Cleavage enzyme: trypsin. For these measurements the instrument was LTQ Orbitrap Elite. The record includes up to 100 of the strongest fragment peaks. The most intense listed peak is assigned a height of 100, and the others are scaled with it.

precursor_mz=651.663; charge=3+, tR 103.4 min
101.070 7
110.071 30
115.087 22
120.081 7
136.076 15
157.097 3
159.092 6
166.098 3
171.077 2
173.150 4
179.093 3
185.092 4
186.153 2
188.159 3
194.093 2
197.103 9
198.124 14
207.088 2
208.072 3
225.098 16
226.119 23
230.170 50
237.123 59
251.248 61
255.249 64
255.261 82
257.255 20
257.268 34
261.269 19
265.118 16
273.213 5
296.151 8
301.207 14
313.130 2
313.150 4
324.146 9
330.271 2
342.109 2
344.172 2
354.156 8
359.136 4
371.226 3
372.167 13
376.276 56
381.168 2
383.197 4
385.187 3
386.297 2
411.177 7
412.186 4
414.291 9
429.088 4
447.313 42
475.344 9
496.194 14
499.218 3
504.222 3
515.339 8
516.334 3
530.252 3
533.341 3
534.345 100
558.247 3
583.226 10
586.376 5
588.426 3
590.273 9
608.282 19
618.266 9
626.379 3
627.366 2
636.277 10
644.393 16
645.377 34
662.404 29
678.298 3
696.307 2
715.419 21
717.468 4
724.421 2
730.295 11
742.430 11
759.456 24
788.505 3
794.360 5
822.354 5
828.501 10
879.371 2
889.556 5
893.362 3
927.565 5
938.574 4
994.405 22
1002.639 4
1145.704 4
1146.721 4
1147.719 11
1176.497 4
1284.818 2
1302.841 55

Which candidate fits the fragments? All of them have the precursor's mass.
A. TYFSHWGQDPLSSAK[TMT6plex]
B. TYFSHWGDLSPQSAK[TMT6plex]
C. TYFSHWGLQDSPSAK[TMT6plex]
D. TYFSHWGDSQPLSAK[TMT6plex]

Choice B (TYFSHWGDLSPQSAK[TMT6plex]). Looking at matched b and y ions, we get 10 for A, 12 for B, 10 for C and 10 for D.

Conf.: secure, 99%
Peak assignments: 376.276 (y1), 447.313 (y2), 534.345 (y3), 662.404 (y4), 759.456 (y5), 265.118 (b2), 412.186 (b3), 499.218 (b4), 636.277 (b5), 822.354 (b6), 879.371 (b7), 994.405 (b8), 516.334 (y3-H2O), 644.393 (y4-H2O), 645.377 (y4-NH3), 742.430 (y5-NH3), 371.226 (y5-H2O++), 618.266 (b5-H2O), 237.123 (a2), 608.282 (a5), 794.360 (a6), 313.150 (int. SPQ), 354.156 (int. FSH-H2O), 359.136 (int. WGD), 372.167 (int. FSH), 381.168 (int. HWG), 411.177 (int. SHW), 496.194 (int. HWGD), 558.247 (int. FSHW), 101.070 (imm Q), 110.071 (imm H), 120.081 (imm F), 136.076 (imm Y), 159.092 (imm W), 230.170 (intact tag)